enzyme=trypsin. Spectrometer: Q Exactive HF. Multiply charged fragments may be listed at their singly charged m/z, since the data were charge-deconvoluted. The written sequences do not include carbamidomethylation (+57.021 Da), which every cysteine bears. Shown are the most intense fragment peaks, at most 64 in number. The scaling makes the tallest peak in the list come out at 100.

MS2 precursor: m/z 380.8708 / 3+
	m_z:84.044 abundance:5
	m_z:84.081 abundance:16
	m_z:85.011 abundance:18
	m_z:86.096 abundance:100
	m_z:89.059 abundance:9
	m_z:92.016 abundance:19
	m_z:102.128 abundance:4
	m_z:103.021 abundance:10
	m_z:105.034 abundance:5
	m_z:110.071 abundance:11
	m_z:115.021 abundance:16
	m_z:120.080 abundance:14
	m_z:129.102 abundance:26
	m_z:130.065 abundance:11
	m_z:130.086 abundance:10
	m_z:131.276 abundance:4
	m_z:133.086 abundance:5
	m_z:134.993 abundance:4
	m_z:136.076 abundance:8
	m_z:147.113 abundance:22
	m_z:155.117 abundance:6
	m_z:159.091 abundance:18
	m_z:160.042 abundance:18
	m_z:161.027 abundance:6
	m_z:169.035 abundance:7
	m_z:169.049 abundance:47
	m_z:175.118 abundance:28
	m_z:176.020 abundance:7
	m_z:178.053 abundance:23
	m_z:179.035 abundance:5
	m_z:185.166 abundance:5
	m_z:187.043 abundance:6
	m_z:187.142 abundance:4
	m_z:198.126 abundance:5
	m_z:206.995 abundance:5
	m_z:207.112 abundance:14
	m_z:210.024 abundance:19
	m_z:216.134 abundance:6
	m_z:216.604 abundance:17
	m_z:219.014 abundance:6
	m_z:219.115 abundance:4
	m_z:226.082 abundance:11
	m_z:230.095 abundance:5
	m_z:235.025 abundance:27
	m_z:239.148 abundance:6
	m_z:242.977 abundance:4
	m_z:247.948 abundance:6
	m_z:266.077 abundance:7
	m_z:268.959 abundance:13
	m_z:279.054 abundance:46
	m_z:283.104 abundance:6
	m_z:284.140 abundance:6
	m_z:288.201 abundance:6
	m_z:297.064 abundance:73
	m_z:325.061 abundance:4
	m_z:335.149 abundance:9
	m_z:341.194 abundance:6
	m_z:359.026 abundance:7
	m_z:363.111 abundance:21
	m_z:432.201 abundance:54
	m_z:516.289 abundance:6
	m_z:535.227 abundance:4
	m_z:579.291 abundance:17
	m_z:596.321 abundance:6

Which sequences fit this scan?
SKPPWIPCR
Confidence in the match: 0.95

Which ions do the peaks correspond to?
Imm-K-NH3	84.081
Imm-L/I	86.096
Imm-W	159.091
y1	175.118
b2-H2O	198.126
b2	216.134
y3^2	216.604
y2	335.149
y3	432.201
b5-NH3	579.291
b5	596.321

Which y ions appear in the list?
y1, y2 and y3.

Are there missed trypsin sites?
Missed sites: 0.

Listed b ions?
b2 and b5.

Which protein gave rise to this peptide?
Ciliary microtubule inner protein 2A (Cimip2a, Q9D4K5), residues 71 to 79.